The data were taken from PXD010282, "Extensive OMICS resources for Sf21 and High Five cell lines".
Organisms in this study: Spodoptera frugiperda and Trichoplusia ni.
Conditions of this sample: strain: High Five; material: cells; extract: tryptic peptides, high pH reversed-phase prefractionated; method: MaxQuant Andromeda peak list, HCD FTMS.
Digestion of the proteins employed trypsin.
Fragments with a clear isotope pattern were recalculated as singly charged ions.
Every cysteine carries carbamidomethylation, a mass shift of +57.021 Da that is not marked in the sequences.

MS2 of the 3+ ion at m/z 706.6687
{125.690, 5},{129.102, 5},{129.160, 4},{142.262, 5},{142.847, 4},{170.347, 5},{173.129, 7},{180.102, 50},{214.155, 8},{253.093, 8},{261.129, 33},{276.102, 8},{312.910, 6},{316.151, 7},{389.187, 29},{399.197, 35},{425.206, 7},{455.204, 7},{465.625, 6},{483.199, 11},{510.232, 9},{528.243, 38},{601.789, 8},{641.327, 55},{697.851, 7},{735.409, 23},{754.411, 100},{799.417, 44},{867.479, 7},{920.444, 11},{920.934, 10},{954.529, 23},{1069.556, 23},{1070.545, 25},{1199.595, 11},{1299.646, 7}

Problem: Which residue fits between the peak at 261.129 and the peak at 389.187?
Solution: The gap amounts to 128.058; the matching residue is glutamine (Q) at residue mass 128.059.

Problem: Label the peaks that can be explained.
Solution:
- 399.20: y3 +HDK
- 528.24: y4 +E
- 641.33: y5 +I
- 754.41: y6 +I
- 954.53: y8 +SI
- 1069.56: y9 +D
- 1299.65: y11 +TE
- 261.13: b2 +IM(ox)
- 389.19: b3 +Q
- 129.10: y1-H2O
- 510.23: y4-H2O
- 920.44: y16-H2O++
- 920.93: y16-NH3++
- 253.09: int HD
- 276.10: int M(ox)Q
- 316.15: int IDS

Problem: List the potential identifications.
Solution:
  IM(ox)QIDSDTEDSIIIEHDK, probability 99%

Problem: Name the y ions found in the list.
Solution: y3, y4, y5, y6, y8, y9 and y11.

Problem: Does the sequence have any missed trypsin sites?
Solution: Zero missed sites.